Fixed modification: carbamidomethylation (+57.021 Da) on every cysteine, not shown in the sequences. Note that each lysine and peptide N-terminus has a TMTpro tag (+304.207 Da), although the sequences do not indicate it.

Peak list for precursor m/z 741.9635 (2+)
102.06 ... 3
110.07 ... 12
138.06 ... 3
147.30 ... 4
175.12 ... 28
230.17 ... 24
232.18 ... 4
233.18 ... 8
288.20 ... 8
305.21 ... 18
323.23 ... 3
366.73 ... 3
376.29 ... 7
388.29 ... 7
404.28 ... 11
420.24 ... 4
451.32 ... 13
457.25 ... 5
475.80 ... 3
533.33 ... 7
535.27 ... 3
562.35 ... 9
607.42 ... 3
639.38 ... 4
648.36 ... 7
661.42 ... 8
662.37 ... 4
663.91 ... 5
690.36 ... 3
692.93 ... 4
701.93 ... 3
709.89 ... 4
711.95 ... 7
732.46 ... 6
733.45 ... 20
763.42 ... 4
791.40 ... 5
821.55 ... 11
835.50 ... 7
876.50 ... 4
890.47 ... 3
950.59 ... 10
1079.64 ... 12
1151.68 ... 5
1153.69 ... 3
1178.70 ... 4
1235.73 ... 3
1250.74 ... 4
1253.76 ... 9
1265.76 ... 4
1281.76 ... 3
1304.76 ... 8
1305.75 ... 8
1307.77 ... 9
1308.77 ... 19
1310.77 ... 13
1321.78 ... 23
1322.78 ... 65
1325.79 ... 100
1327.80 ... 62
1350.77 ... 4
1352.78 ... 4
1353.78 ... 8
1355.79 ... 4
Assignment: VEETLKR, secure, 99%
Monoisotopic mass: 1481.9063 Da | Mass error: +4.2 ppm | Share of listed intensity explained: 21% | Bond coverage: 6 of 6 | Residues the ladder does not order: none
Ions assigned:
  175.12 y_1
  733.45 p-17^2
  305.21 intact tag
  1079.64 y_6
  404.28 b_1
  821.55 y_4
  950.59 y_5
  376.29 a_1
  533.33 b_2
  662.37 b_3
  876.50 b_5
  763.42 b_4
  475.80 y_5^2
  607.42 y_2
  102.06 imm. E

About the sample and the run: The sample: organism: Homo sapiens; influenza A virus; strain: A549; material: cells; fraction: F13. Digestion of the proteins employed trypsin. The spectra were recorded with HCD fragmentation.